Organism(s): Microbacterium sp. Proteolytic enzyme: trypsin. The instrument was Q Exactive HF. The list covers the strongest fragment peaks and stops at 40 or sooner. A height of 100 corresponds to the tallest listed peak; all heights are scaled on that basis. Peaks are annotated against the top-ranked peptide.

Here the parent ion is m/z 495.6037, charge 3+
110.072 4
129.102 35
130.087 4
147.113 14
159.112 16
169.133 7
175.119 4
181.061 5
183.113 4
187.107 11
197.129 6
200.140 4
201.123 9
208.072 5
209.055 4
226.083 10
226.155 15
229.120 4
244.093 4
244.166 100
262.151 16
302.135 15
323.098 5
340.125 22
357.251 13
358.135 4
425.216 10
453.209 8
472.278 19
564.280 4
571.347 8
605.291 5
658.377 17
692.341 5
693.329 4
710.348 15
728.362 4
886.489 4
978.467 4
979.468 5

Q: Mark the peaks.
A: y1+ = 147.113 | y2+ = 244.166 | y3+ = 357.251 | y4+ = 472.278 | y5+ = 571.347 | y6+ = 658.377 | y8+ = 886.489 | b2+ = 244.093 | b3+ = 358.135 | b6+ = 728.362 | y1-H2O+ = 129.102 | y1-NH3+ = 130.087 | y2-H2O+ = 226.155 | b2-H2O+ = 226.083 | b3-H2O+ = 340.125 | b4-H2O+ = 453.209 | b6-H2O+ = 710.348 | internal VS-CO = 159.112 | internal VS = 187.107 | internal EV-CO = 201.123 | internal EV = 229.120 | internal SVD = 302.135

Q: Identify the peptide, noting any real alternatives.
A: ENNLKEVSVDIPK
Confidence: confident

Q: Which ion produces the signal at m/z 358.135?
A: At m/z 358.135: b3+, corresponding to the first 3 residues (ENN), charge 1+.

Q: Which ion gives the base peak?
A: The peak at m/z 244.166 is the ion y2+, which here means the last 2 residues (PK), charge 1+.

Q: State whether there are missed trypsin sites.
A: n = 1; after K5.

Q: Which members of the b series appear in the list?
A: b2, b3 and b6.